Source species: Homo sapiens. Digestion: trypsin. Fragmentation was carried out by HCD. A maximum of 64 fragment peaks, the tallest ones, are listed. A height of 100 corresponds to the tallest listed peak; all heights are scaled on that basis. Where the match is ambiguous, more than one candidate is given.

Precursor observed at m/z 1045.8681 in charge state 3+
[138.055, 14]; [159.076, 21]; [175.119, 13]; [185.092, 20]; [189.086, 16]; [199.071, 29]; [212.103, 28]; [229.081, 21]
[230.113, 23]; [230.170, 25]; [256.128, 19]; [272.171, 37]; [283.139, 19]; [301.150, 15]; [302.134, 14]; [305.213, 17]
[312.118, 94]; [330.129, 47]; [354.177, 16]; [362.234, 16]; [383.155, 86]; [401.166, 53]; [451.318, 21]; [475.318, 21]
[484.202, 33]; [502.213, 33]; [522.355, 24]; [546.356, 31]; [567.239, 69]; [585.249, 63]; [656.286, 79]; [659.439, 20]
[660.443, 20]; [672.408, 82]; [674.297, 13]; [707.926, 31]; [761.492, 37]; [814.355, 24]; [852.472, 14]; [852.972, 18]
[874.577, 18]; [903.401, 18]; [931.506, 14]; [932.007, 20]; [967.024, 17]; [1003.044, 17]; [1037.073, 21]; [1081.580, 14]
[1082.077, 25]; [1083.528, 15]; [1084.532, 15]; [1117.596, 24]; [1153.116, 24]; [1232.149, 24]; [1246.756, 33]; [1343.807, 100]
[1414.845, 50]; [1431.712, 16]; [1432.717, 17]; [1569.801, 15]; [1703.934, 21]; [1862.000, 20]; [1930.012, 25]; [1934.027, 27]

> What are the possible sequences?
(ac)-ADTATTASAAAASAASASSDAPPFQLGK(tmtpro)PR 0.99

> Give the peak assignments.
ion	m/z
y1	175.119
y2	272.171
y4	761.492
y5	874.577
y8	1246.756
y9	1343.807
y9^2	672.408
y10	1414.845
y10^2	707.926
y13	1703.934
y13^2	852.472
y15	1862.000
y15^2	931.506
y16^2	967.024
y19^2	1081.580
b2	229.081
b3	330.129
b4	401.166
b5	502.213
b7	674.297
b10	903.401
b28^2	1432.717
b3-H2O	312.118
b4-H2O	383.155
b5-H2O	484.202
b6-H2O	585.249
b7-H2O	656.286
b9-H2O	814.355
a3	302.134
int(AS)	159.076
int(ASA-H2O)	212.103
int(ASA)	230.113
int(ASAA)	301.150
cleaved tag	305.213
y13^2 isotope	852.972
y15^2 isotope	932.007
y19^2 isotope	1082.077